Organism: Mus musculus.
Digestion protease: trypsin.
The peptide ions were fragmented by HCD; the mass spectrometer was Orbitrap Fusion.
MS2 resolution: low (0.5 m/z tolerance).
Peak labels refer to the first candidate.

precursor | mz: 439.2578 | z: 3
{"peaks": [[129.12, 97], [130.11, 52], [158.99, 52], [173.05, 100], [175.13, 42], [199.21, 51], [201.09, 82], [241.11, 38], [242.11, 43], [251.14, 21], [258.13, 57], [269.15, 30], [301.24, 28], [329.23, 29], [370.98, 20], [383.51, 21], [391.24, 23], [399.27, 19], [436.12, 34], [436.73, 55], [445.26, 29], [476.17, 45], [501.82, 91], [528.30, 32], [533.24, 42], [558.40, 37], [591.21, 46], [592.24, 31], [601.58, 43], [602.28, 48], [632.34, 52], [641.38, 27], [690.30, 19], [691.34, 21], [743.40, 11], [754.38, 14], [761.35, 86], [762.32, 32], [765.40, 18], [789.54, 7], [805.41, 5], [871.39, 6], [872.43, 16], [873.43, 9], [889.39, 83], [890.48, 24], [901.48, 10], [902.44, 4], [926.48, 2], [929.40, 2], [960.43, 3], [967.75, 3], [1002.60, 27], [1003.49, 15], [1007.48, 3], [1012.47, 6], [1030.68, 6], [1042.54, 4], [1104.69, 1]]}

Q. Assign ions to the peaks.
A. 175.13: y1, 533.24: y4, 632.34: y5, 761.35: y6, 889.39: y7, 445.26: y7²⁺, 1002.60: y8, 501.82: y8²⁺, 558.40: y9²⁺, 602.28: y10²⁺, 201.09: b2, 743.40: y6-H2O, 871.39: y7-H2O, 872.43: y7-NH3, 269.15: b5-H2O²⁺, 765.40: b7-H2O, 173.05: a2, 399.27: a4, 762.32: y6+i, 873.43: y7-NH3+i, 890.48: y7+i, 1003.49: y8+i

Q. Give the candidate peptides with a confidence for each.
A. LSLLQEVEKTR, probability 99%

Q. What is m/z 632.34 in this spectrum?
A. Ion: y5. m/z: 632.34. Corresponds to the last 5 residues (VEKTR), charge 1+.

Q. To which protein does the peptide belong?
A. Kinesin-like protein KIF1A (Kif1a, P33173), residues 1387 to 1397.

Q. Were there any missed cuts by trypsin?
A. 1, C-terminal to K9.

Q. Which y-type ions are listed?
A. y1, y4, y5, y6, y7, y8, y9 and y10.